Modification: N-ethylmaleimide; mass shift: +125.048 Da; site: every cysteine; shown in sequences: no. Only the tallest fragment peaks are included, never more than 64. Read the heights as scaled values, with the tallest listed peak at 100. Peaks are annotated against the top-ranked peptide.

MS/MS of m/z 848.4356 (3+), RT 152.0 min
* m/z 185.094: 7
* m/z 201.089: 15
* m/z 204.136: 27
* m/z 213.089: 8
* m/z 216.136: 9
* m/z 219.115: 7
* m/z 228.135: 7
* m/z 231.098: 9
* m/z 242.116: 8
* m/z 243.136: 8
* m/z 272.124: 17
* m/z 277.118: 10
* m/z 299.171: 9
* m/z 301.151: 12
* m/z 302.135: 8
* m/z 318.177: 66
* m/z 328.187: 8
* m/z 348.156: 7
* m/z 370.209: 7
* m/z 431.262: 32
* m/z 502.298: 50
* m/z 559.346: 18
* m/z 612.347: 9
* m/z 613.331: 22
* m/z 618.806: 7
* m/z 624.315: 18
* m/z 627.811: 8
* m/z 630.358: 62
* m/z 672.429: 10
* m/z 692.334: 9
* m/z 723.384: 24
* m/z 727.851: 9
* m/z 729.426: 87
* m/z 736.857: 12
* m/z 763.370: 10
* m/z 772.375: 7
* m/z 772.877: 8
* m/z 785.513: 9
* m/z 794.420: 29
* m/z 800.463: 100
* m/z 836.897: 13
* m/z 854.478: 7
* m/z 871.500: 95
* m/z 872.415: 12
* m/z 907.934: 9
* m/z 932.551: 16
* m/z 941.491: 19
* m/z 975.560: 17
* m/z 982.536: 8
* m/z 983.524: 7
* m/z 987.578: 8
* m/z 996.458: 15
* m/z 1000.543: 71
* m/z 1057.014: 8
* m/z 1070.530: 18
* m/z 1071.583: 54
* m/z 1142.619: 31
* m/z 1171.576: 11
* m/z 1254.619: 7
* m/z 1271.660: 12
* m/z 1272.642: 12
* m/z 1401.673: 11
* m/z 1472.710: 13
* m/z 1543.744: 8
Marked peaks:
y2: 204.136
y3: 318.177
y4: 431.262
y5: 502.298
y6: 630.358
y7: 729.426
y8: 800.463
y9: 871.500
y10: 1000.543
y11: 1071.583
y12: 1142.619
y13: 1271.660
b2: 216.136
b6: 624.315
b7: 723.384
b8: 794.420
b9: 941.491
b10: 1070.530
b11: 1171.576
b13: 1401.673
b14: 1472.710
b14 2+: 736.857
b15: 1543.744
b15 2+: 772.375
b16 2+: 836.897
b17 2+: 872.415
b18 2+: 907.934
b21 2+: 1057.014
y3-NH3: 301.151
y6-NH3: 613.331
y9-NH3: 854.478
y10-H2O: 982.536
y10-NH3: 983.524
b12-H2O: 1254.619
b12-H2O 2+: 627.811
b13-H2O 2+: 692.334
b14-H2O 2+: 727.851
b15-H2O 2+: 763.370
int. EA: 201.089
int. ET-H2O: 213.089
int. AF: 219.115
int. VQ: 228.135
int. ET: 231.098
int. EAA: 272.124
int. FE: 277.118
int. AVQ: 299.171
int. TEA: 302.135
int. AFE: 348.156
int. AAVQ: 370.209
b15 2+ isotope: 772.877
Potential peptides:
1. SKGFGFVAFETTEAAEAAVQALNGK, 0.99
Modifications: none
Calculated monoisotopic mass: 2542.2704 Da
Precursor error: +5.7 ppm
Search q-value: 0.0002
Protein match: Polyadenylate-binding protein (pAbp, P21187)
Protein positions: 222-246
Organism: Drosophila melanogaster
Precursor neutral mass: 2542.285 Da
Probable co-eluting peptide: ASTAQDDSTGDGTTTTVM(+15.99)LIGELLK (3+), giving y5 559.346, y6 672.429, y7 785.513, y8 932.551

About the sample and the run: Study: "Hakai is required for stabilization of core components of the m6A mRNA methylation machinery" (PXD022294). The sample was obtained from Drosophila melanogaster. The sample: strain: S2R+; material: cells; silac mix: Hakai knockdown (heavy) vs lacZ control knockdown (light), forward. Cleaved with trypsin. Note that the data were acquired on Q Exactive Plus with HCD fragmentation.